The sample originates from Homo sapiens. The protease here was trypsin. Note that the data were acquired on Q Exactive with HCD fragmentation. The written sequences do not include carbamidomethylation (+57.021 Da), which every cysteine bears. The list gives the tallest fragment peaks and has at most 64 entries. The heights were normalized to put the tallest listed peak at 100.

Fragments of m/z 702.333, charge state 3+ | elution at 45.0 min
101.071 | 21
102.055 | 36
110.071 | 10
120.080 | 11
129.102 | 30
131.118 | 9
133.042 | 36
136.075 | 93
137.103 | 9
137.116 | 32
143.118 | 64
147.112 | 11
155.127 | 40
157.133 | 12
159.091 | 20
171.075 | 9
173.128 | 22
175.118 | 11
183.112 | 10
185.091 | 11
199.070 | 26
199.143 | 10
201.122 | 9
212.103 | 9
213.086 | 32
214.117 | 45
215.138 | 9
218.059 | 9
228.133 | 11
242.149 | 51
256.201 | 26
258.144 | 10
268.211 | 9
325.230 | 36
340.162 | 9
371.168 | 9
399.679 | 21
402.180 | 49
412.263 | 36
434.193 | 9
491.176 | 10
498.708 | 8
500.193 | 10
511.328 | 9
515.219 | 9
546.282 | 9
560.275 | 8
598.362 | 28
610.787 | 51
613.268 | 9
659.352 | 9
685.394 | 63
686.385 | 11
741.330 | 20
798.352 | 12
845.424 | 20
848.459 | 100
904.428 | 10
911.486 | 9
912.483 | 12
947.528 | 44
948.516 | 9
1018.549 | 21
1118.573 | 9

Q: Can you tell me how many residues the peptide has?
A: 19 residues in total.

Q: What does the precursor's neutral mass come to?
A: It is 2103.977 Da, since (m/z − 1.00728) × 3 gives that value.

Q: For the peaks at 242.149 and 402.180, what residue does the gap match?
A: The interval measures 160.031 and matches cysteine (C) with carbamidomethylation, residue mass 160.031.

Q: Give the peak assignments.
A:
y1 +K(+8.01): 155.127
y2 +L: 268.211
y3 +G: 325.230
y4 +S: 412.263
y5 +V: 511.328
y6 +S: 598.362
y7 +S: 685.394
y8 +Y: 848.459
y9 +V: 947.528
y10 +A: 1018.549
b2 +IQ: 242.149
b3 +C: 402.180
b5 +PN: 613.268
b6 +Q: 741.330
b7 +G: 798.352
y1-H2O: 137.116
PN internal: 212.103
GC internal: 218.059
SGL internal: 258.144
PNQ internal: 340.162
QCPN internal: 500.193
Q immonium: 101.071
E immonium: 102.055
C(cam) immonium: 133.042
Y immonium: 136.075

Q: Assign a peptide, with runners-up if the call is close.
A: IQCPNQGCEAVYSSVSGLK(+8.01)
Chance of being right: 99%

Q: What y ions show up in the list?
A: y1, y2, y3, y4, y5, y6, y7, y8, y9 and y10.

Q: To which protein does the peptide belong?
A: Zinc finger protein 512 (ZNF512, Q96ME7), residues 406 to 424.